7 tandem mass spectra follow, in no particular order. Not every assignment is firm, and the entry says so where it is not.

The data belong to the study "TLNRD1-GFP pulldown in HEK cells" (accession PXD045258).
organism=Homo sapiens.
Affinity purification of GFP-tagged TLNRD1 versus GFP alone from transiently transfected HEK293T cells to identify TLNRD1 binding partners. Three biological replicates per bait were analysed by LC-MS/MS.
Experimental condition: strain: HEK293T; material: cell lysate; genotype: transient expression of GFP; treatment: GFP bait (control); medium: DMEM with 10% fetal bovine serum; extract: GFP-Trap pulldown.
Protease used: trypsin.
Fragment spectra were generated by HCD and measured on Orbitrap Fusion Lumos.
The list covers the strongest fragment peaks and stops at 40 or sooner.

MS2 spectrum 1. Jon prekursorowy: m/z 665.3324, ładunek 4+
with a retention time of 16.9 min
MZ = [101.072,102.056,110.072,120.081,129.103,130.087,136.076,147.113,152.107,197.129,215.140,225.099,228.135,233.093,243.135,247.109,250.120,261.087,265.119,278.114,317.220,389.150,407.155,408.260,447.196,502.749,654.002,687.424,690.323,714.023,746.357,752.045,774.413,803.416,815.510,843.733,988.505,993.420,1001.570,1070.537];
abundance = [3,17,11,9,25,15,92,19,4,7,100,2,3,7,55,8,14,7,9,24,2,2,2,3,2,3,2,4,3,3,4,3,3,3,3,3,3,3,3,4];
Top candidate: LEYNYNSHNVYIM[+15.9949]ADKQKNGIK (fairly high)
Share of listed intensity explained: 82%
Bond coverage: 7 of 21
Order not fixed by the main ion series: L1-E2, Y3-Y5, N6-M13, A14-D15, Q17-N19, G20-I21
Peaks accounted for:
ion	m/z
y1	147.11
y3	317.22
y6	687.42
y7	815.51
y7²⁺	408.26
y9	1001.57
y17²⁺	988.51
b2	243.14
y1-H2O	129.10
y1-NH3	130.09
a2	215.14
SH internal	225.10
YN-CO internal	250.12
YN internal	278.11
EYN-H2O internal	389.15
EYN internal	407.16
IM[+15.9949]AD internal	447.20
imm. Q	101.07
imm. E	102.06
imm. H	110.07
imm. Y	136.08

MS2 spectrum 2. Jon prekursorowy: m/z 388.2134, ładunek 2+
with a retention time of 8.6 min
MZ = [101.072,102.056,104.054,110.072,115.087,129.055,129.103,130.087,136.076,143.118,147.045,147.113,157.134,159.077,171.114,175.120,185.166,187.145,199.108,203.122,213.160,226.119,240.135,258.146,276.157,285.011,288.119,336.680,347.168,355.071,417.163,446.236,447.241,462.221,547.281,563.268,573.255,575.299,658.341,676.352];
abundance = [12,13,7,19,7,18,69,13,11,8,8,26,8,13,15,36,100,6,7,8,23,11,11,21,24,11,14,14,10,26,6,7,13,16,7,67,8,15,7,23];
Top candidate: VLTGEEK (high)
Share of listed intensity explained: 59%
Bond coverage: 5 of 6
Order not fixed by the main ion series: G4-E5
Peaks accounted for:
ion	m/z
y1	147.11
y2	276.16
y4	462.22
y5	563.27
y6	676.35
b2	213.16
y1-H2O	129.10
y1-NH3	130.09
y2-H2O	258.15
y6-H2O	658.34
a2	185.17
TG internal	159.08
TGE internal	288.12
TGEE internal	417.16
imm. E	102.06

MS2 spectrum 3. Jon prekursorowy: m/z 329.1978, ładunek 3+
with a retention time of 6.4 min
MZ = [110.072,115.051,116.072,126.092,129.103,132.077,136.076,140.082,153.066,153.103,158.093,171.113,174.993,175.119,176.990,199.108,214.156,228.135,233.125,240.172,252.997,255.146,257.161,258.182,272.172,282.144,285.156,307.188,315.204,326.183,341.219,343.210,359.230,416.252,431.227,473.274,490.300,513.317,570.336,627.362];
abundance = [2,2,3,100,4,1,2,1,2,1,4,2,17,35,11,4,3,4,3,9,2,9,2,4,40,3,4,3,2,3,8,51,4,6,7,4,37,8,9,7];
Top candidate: NLLNSVIGR (medium)
Peaks accounted for:
ion	m/z
y1	175.12
b2	228.14
b3	341.22
y1-NH3	158.09
y5-H2O	513.32
y5-H2O²⁺	257.16
y6-H2O	627.36

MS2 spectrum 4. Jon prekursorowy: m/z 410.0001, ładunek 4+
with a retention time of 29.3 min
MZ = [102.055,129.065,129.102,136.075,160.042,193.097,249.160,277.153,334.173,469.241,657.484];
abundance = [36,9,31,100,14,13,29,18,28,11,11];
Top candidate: YLGYLEQLLRLKK (fairly high)
Share of listed intensity explained: 84%
Bond coverage: 3 of 12
Order not fixed by the main ion series: Y1-L2, Y4-L8, L9-K13
Peaks accounted for:
ion	m/z
y5	657.48
b2	277.15
b3	334.17
y1-H2O	129.10
a2	249.16
imm. E	102.06
imm. Y	136.08

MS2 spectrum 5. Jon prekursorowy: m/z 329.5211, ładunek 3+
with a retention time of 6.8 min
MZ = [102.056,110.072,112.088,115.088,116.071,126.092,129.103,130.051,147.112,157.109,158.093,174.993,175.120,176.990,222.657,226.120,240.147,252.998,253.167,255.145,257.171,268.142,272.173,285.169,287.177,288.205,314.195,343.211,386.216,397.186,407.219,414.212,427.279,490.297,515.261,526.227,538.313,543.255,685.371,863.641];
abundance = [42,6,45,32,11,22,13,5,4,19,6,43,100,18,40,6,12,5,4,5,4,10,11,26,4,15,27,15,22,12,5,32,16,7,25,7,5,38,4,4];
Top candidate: RQEELRR (medium)
Peaks accounted for:
ion	m/z
y1	175.12
y3²⁺	222.66
y4²⁺	287.18
b2	285.17
b3	414.21
b4	543.26
y1-H2O	157.11
y1-NH3	158.09
y2-NH3	314.20
y3-NH3	427.28
y5-NH3	685.37
y6-NH3²⁺	407.22
b2-NH3	268.14
b3-NH3	397.19
b4-NH3	526.23
a2	257.17
a3	386.22
a4	515.26
imm. E	102.06
imm. R-NH3	112.09

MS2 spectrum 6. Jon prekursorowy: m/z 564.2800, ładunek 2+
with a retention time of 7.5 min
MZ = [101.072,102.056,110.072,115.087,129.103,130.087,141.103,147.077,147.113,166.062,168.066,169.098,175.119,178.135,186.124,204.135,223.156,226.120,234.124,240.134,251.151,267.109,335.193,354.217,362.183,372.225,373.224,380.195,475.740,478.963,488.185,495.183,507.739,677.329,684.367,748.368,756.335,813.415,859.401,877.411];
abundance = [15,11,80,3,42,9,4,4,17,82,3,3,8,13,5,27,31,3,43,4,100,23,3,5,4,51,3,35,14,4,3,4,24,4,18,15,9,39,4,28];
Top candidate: IHEATGM[+15.9949]PAGK (high)
Share of listed intensity explained: 76%
Bond coverage: 7 of 10
Order not fixed by the main ion series: T5-M7, P8-A9
Peaks accounted for:
ion	m/z
y1	147.11
y2	204.14
y4	372.23
y7	677.33
y8	748.37
y9	877.41
y10²⁺	507.74
b2	251.15
b3	380.20
b7	756.34
y1-H2O	129.10
y1-NH3	130.09
y2-H2O	186.12
y4-H2O	354.22
y8-CH4SO	684.37
y9-CH4SO	813.42
y9-H2O	859.40
y10-CH4SO²⁺	475.74
b3-H2O	362.18
a2	223.16
PA-CO internal	141.10
PA internal	169.10
PAG internal	226.12
HE internal	267.11
imm. E	102.06
imm. H	110.07

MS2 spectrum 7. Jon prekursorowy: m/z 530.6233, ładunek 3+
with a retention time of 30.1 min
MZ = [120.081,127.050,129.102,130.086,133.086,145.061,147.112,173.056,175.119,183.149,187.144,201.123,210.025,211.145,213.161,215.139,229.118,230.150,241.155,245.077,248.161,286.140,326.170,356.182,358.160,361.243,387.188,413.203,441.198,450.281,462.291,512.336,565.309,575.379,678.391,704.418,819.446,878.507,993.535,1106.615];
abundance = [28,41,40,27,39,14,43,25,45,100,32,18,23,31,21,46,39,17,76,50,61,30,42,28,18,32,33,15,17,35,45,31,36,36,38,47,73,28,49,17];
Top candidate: GDLTPLDSLIDFKR (high)
Share of listed intensity explained: 30%
Bond coverage: 10 of 13
Order not fixed by the main ion series: G1-D2, S8-L9, F12-K13
Peaks accounted for:
ion	m/z
y1	175.12
y3	450.28
y4	565.31
y5	678.39
y7	878.51
y8	993.54
y9	1106.62
b2	173.06
b3	286.14
b4	387.19
a2	145.06
PLD internal	326.17
PLDS internal	413.20
imm. F	120.08